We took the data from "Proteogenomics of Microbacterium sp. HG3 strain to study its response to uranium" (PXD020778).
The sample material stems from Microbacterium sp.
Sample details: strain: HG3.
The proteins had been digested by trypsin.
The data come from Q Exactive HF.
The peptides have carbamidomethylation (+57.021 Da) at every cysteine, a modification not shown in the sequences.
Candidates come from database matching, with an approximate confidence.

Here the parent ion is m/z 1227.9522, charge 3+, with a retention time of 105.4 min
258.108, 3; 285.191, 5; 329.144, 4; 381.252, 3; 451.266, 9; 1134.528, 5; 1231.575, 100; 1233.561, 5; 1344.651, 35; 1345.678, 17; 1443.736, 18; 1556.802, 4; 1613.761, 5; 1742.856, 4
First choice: IAGAEPVALWHGSHDLEGVDALVLPGGFSYGDYLR
Assignment confidence: low, 60%
Could also be: another sequence or form - low, 40%
Measured neutral mass: 3680.835 Da
Peak labels: internal GAE at 258.11; internal AGAE at 329.14; internal PVAL at 381.25; y3 at 451.27; y10 at 1134.53; y11 at 1231.58; y12 at 1344.65; y13 at 1443.74; y14 at 1556.80; y16 at 1742.86